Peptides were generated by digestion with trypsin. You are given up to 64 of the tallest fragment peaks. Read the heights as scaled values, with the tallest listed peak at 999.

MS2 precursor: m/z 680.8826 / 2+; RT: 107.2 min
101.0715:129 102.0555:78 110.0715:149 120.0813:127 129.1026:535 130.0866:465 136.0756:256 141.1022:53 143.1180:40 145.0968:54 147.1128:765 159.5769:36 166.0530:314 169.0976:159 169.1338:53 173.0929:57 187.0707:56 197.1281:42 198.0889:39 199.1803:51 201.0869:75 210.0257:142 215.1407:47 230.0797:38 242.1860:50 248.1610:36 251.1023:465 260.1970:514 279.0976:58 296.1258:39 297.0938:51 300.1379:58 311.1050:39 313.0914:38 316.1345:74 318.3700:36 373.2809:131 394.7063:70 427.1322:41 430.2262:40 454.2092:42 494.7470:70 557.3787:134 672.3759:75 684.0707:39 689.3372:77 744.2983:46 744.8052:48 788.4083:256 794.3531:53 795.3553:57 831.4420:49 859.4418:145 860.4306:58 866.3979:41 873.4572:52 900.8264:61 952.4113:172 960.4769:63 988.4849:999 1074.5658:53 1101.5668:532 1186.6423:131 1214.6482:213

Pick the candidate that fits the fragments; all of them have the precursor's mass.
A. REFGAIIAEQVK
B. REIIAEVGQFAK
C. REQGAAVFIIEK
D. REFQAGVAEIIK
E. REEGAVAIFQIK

Best fit: D

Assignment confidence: 99%
Peaks accounted for: 101.0715: imm(Q), 102.0555: imm(E), 120.0813: imm(F), 129.1026: y_1-H2O+, 130.0866: y_1-NH3+, 147.1128: y_1+, 173.0929: int AE-CO, 201.0869: int AE, 242.1860: y_2-H2O+, 260.1970: y_2+, 373.2809: y_3+, 394.7063: b_7++, 430.2262: b_8++, 494.7470: b_9++, 672.3759: parent-NH3++, 689.3372: b_6+, 788.4083: b_7+, 831.4420: a_8+, 859.4418: b_8+, 988.4849: b_9+, 1101.5668: b_10+, 1186.6423: y_11-H2O+, 1214.6482: b_11+